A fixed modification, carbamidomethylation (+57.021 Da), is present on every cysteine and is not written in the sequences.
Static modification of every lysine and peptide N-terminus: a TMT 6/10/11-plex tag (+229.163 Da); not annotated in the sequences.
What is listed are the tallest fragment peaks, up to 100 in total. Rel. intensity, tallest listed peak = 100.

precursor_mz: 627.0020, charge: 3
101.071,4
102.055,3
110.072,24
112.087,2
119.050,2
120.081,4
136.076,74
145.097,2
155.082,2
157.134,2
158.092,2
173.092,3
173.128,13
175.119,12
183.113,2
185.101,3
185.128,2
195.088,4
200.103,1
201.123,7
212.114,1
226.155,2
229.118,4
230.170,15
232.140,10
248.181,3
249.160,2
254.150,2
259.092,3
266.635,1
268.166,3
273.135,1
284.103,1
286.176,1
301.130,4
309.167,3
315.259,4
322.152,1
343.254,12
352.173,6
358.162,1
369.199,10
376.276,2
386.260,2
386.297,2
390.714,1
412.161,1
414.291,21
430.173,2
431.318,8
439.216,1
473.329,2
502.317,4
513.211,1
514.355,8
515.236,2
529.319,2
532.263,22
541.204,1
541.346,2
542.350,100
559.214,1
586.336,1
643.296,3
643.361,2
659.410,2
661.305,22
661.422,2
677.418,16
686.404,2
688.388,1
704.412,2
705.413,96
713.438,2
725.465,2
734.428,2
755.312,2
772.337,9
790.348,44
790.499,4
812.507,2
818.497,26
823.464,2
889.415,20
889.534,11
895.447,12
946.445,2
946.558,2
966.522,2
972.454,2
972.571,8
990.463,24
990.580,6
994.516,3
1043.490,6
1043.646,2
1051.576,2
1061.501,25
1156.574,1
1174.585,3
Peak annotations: imm. Q at 101.07, imm. E at 102.06, imm. H at 110.07, imm. R-NH3 at 112.09, imm. Y at 136.08, internal AT-CO at 145.10, internal AT-H2O at 155.08, internal LA-CO at 157.13, y1-NH3 at 158.09, internal AT at 173.09, internal TV-CO at 173.13, y1 at 175.12, internal TV-H2O at 183.11, y3++ at 185.10, internal LA at 185.13, internal HG at 195.09, internal AQ at 200.10, internal TV at 201.12, internal VE at 229.12, cleaved tag at 230.17, y2 at 232.14, internal EE at 259.09, y4++ at 266.64, internal LAT-H2O at 268.17, internal YH-CO at 273.14, internal LAT at 286.18, internal YH at 301.13, a1 at 315.26, y5-H2O++ at 322.15, b1 at 343.25, y3-NH3 at 352.17, internal VEE at 358.16, y3 at 369.20, a2 at 386.30, internal EYH-H2O at 412.16, b2 at 414.29, internal EYH at 430.17, a3 at 514.36, y4-NH3 at 515.24, y4 at 532.26, b3 at 542.35, internal EEYH at 559.21, y5-H2O at 643.30, y5 at 661.31, a4 at 677.42, b4-NH3 at 688.39, b4 at 705.41, y6-H2O at 772.34, y6 at 790.35, a5 at 790.50, b5 at 818.50, y7 at 889.42, b6 at 889.53, y8-H2O at 972.45, b7-H2O at 972.57, y8 at 990.46, b7 at 990.58, y9-H2O at 1043.49, y9 at 1061.50, y10-H2O at 1156.57, y10 at 1174.59
Best hit: IAQYLATVEEYHGR
How sure: 0.99
Monoisotopic mass: 1877.9839 Da
Error: +0.2 ppm
Intensity explained: 88%
Backbone bonds with an ion: 13 of 13

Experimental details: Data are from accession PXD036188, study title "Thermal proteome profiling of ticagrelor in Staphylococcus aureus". Biological source: Staphylococcus aureus. Experimental condition: tmt mix: ticagrelor doses and temperatures (2D thermal proteome profiling). Digestion protease: trypsin. Acquired on Q Exactive.